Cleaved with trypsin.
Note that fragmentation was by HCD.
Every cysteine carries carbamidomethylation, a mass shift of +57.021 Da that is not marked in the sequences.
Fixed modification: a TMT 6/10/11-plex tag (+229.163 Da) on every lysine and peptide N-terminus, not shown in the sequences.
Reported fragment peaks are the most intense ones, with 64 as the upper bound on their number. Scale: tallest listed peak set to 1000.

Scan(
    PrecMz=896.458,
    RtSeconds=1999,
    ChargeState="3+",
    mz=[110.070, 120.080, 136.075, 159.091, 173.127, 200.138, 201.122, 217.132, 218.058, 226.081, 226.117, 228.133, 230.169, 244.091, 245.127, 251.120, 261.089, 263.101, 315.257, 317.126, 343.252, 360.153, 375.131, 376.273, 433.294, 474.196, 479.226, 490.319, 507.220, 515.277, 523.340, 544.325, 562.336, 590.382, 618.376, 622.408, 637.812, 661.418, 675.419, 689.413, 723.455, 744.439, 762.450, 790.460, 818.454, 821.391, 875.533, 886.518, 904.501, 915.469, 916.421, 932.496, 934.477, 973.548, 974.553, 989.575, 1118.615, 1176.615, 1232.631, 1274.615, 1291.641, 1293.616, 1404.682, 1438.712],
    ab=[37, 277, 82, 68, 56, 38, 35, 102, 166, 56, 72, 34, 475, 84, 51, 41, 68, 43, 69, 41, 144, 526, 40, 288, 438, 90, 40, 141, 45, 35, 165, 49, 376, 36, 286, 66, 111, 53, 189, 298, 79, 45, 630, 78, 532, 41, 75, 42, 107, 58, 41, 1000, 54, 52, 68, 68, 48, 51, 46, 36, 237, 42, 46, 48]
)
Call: IFQAENPFDFMENISLEGK
Probability correct: 99%
Calculated mass: 2686.3718 Da; Explained intensity: 85%; Measured neutral mass: 2686.352 Da; Order not fixed by the main ion series: P7-F8
Annotated peaks: {"y1": 376.27, "y2": 433.29, "y3": 562.34, "y4": 675.42, "y5": 762.45, "y6": 875.53, "y7": 989.58, "y8": 1118.62, "b1": 343.25, "b2": 490.32, "b3": 618.38, "b4": 689.41, "b5": 818.45, "b6": 932.50, "b8": 1176.62, "b9": 1291.64, "b10": 1438.71, "y3-H2O": 544.33, "y5-H2O": 744.44, "y9-NH3": 1232.63, "y12-NH3++": 821.39, "b6-NH3": 915.47, "b9-NH3": 1274.62, "a1": 315.26, "a3": 590.38, "a4": 661.42, "a5": 790.46, "a6": 904.50, "internal IS-CO": 173.13, "internal NI-CO": 200.14, "internal IS": 201.12, "internal PF-CO": 217.13, "internal EN-H2O": 226.08, "internal NI": 228.13, "internal EN": 244.09, "internal PF": 245.13, "internal ME": 261.09, "internal FD": 263.10, "internal PFD": 360.15, "internal MEN": 375.13, "internal NPFD": 474.20, "internal PFDF": 507.22, "imm(F)": 120.08, "whole tag": 230.17}